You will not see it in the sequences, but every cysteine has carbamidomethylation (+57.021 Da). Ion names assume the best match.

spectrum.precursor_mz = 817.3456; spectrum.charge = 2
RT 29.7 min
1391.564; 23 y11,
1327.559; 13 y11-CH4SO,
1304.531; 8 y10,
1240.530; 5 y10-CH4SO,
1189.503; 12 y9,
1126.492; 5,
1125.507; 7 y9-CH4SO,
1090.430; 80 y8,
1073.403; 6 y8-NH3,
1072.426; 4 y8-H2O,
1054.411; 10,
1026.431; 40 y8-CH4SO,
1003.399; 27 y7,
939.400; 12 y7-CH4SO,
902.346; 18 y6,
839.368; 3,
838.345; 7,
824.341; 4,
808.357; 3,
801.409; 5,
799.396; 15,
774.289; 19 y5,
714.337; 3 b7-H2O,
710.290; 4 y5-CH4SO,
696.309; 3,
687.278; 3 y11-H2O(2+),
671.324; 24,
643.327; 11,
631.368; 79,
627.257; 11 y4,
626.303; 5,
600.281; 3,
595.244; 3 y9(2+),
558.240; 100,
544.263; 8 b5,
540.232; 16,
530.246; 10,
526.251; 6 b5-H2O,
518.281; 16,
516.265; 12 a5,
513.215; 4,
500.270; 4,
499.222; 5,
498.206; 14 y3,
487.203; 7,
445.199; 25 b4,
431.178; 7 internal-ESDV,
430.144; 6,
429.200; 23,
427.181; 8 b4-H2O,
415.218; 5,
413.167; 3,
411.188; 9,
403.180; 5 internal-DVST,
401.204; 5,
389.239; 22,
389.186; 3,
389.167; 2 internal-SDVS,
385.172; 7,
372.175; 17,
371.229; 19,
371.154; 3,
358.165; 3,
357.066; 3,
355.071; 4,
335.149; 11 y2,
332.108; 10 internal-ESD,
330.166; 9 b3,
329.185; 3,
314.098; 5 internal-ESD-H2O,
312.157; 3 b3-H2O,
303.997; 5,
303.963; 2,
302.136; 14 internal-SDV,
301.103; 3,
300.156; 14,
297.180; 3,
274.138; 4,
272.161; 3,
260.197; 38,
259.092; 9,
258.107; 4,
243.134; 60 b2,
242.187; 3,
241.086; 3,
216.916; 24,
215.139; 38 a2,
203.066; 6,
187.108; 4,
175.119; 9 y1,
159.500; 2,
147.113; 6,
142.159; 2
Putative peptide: LESDVSTQM(ox)EYCR (confidence 99%)
Mods: oxidation on M9 | Elemental formula: C65H104N18O27S2 | Calculated monoisotopic mass: 1632.6760 Da | Mass error: +0.4 ppm | Bond coverage: 11 of 12 | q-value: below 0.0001 | Protein match: Fibrinogen beta chain (FGB, P02676) | Residues: 189-201 | Order not shown by the fragments: L1-E2

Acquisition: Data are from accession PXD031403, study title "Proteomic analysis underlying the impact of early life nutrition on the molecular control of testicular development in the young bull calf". Source species: Bos taurus. Sample conditions: material: testes parenchyma. Enzymatic digestion was performed using trypsin. Instrument: Q Exactive (fragmentation by HCD).